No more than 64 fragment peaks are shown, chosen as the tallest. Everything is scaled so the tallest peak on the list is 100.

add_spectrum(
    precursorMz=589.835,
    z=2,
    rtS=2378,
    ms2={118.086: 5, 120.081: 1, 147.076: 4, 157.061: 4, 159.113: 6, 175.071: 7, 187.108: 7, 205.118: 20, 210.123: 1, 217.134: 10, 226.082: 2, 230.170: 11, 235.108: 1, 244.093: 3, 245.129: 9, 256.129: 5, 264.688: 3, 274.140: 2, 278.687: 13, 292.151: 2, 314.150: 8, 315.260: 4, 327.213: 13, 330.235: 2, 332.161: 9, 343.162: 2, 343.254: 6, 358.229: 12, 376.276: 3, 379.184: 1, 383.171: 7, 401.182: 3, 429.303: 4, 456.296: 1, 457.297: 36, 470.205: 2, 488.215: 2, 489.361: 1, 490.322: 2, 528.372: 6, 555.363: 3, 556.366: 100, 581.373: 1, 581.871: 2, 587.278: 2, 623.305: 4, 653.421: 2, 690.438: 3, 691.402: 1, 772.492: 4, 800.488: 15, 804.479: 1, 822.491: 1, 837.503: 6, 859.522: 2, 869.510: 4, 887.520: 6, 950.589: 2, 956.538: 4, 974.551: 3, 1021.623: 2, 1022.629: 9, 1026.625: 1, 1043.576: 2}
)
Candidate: [TMT6plex]-QVVPFSSSV
Certainty: 99%
Molecular formula: C51[13C]4H88N11[15N]O16 | Calculated mass: 1177.6546 Da | Share of listed intensity explained: 73% | From protein: Guanine deaminase (Gda, Q9R111) | Residues: 446-454 | Observed mass: 1177.655 Da | Residues whose order the peaks leave open: none
Fragment ions:
- y1, 118.086
- imm. F, 120.081
- int(SS-CO), 147.076
- int(SS-H2O), 157.061
- int(SS), 175.071
- y2-H2O, 187.108
- y2, 205.118
- int(PF-CO), 217.134
- cleaved tag, 230.170
- int(FS), 235.108
- int(PF), 245.129
- y3-H2O, 274.140
- y3, 292.151
- int(PFS-H2O), 314.150
- a1, 330.235
- int(PFS), 332.161
- b1, 358.229
- y4, 379.184
- a2, 429.303
- b2, 457.297
- a3, 528.372
- b3, 556.366
- y6, 623.305
- b4, 653.421
- a5, 772.492
- b5, 800.488
- a6, 859.522
- b6-H2O, 869.510
- b6, 887.520
- b7-H2O, 956.538
- b7, 974.551
- b8-H2O, 1043.576

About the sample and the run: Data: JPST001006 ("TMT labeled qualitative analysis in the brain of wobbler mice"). Origin (species): Mus musculus. Conditions of this sample: material: brain; tmt mix: wobbler and wild type; fraction: 12. Cleavage enzyme: trypsin. The spectra were recorded on Q Exactive.